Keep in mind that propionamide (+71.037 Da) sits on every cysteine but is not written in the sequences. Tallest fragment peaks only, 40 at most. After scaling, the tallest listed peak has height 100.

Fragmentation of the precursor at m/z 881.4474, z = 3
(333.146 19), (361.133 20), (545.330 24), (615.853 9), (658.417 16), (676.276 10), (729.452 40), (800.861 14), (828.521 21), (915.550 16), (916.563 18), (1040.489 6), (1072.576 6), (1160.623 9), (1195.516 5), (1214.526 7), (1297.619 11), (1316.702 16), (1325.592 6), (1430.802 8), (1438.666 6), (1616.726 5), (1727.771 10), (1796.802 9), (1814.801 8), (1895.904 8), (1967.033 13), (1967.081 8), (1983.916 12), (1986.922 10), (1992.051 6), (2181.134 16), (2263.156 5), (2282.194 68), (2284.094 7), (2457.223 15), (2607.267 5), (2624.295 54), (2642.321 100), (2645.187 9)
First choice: WCTDVFDKFISADQSVALGELVK (0.90)
Elemental formula: C120H184N28O37S; Theoretical neutral mass: 2641.3098 Da; Cleavages seen: 9 of 22; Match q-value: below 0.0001; Source protein: Heat shock 70 kDa protein 12A (HSPA12A, O43301); Protein's organism: Homo sapiens; Neutral mass: 2641.320 Da; Residues the ladder does not order: W1-C2, D4-V5, F6-I10, S11-Q14, G19-K23
Peak labels:
(333.146 19) "?", (361.133 20) "b2", (545.330 24) "y5", (615.853 9) "?", (658.417 16) "y6", (676.276 10) "b5", (729.452 40) "y7", (800.861 14) "?", (828.521 21) "y8", (915.550 16) "y9", (916.563 18) "?", (1040.489 6) "b18-18^2+", (1072.576 6) "?", (1160.623 9) "?", (1195.516 5) "b9-18", (1214.526 7) "?", (1297.619 11) "?", (1316.702 16) "y13", (1325.592 6) "?", (1430.802 8) "?", (1438.666 6) "?", (1616.726 5) "?", (1727.771 10) "b14", (1796.802 9) "b15-18", (1814.801 8) "b15", (1895.904 8) "?", (1967.033 13) "y18", (1967.081 8) "?", (1983.916 12) "?", (1986.922 10) "?", (1992.051 6) "?", (2181.134 16) "y20", (2263.156 5) "?", (2282.194 68) "y21", (2284.094 7) "?", (2457.223 15) "?", (2607.267 5) "?", (2624.295 54) "?", (2642.321 100) "precursor", (2645.187 9) "?"

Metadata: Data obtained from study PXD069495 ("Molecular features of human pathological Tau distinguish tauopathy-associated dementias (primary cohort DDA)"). The sample was prepared from Homo sapiens. Conditions of this sample: material: cerebral cortex; clinical group: Alzheimer disease; extract: sarkosyl-insoluble fraction. The peptides result from digestion with trypsin. Instrument for these spectra: timsTOF Pro.